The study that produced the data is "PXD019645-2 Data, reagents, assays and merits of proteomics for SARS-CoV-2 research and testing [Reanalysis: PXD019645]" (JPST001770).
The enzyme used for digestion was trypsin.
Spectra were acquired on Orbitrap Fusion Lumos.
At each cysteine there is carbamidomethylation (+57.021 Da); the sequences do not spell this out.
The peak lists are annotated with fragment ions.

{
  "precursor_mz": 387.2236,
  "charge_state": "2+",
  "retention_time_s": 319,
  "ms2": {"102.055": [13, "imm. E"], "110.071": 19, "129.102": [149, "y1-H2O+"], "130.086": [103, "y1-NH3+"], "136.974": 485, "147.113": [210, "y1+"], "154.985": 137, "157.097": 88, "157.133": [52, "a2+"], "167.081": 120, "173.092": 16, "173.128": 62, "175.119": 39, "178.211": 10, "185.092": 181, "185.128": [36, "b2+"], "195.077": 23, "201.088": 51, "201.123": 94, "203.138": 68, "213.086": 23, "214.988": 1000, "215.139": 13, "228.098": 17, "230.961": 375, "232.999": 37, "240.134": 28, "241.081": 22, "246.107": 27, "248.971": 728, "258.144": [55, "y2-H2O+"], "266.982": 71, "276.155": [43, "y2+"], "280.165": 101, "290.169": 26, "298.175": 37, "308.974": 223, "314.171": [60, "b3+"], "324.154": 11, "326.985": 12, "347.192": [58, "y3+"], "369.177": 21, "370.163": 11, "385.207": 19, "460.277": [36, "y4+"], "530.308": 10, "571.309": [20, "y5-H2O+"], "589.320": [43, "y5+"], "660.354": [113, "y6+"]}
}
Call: IAELAEK
Confidence: fairly confident
Next best: ALEIAEK - doubtful
Mods: none
Formula: C34H60N8O12
Mass error: -0.5 ppm
Intensity explained: 19%
Bonds covered: 6 of 6
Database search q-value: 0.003